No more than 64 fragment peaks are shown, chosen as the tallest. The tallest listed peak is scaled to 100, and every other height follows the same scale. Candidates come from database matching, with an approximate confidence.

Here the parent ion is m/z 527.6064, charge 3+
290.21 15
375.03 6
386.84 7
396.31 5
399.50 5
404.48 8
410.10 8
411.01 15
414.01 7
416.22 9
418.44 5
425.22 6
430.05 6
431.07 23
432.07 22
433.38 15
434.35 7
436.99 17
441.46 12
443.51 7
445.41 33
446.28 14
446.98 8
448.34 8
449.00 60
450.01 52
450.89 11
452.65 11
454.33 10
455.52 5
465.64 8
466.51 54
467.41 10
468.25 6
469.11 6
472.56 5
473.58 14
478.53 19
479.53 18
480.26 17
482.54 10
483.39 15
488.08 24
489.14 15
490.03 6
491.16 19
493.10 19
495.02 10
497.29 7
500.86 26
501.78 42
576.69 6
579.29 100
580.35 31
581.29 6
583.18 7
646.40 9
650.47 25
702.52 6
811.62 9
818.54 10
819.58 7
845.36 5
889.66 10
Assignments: 579.29 y5, 290.21 y5(2+), 650.47 y6 +A, 646.40 b5, 818.54 b7 +TA, 466.51 b8(2+) +L, 501.78 b9(2+) +A, 580.35 y5 M+1
Sequence: M[Oxidation]QKEITALAPSTM[Oxidation]K [less likely]

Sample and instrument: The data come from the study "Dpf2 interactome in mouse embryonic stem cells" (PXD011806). The sample was obtained from Mus musculus. The study asks which proteins interact with Dpf2, a subunit of the BAF chromatin remodelling complex, in mouse embryonic stem cells. Formaldehyde cross-linked FLAG-tagged Dpf2 was affinity purified and compared with a tagged beta-galactosidase control, with three replicate purifications each. Sample details: strain: E14; material: embryonic stem cells; extract: formaldehyde cross-linked FLAG affinity purification eluate, all gel bands. The digestion used trypsin. Instrument used: LTQ Orbitrap Velos. Fragmentation used: CID. Fragments were measured at unit resolution, so match them within 0.5 m/z.